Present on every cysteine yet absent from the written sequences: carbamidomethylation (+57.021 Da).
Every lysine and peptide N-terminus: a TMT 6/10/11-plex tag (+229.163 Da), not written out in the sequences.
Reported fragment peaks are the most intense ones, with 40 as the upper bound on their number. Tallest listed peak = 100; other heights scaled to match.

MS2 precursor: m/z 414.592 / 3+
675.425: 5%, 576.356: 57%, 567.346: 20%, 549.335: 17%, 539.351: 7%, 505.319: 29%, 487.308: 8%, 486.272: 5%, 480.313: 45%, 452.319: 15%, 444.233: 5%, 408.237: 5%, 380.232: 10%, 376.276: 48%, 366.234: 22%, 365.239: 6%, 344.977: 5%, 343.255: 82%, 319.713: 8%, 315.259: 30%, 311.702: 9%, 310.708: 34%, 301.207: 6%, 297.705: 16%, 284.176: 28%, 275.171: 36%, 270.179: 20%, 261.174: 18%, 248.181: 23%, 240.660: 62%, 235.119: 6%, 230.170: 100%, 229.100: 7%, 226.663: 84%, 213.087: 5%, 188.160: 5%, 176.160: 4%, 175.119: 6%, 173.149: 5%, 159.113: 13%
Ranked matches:
1. LHSVAEK | firm
Molecular formula: C50[13C]8H98N12[15N]2O15
Monoisotopic mass: 1240.7545 Da
Bond coverage: 6 of 6
Neutral mass: 1240.754 Da
Stretches of unproven order: none
Ions assigned: tag ion = 230.170, b1 = 343.255, b2^2+ = 240.660, y3 = 576.356, y1 = 376.276, b2 = 480.313, b3-H2O^2+ = 275.171, a1 = 315.259, y2 = 505.319, b3^2+ = 284.176, b3 = 567.346, b3-H2O = 549.335, a2 = 452.319, y2-H2O = 487.308, a3 = 539.351, y4 = 675.425

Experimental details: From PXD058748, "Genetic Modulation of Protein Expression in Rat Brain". Sample from Rattus norvegicus. Sample details: material: whole brain. The sample was digested using trypsin. Acquisition details: instrument Orbitrap Fusion, fragmentation HCD.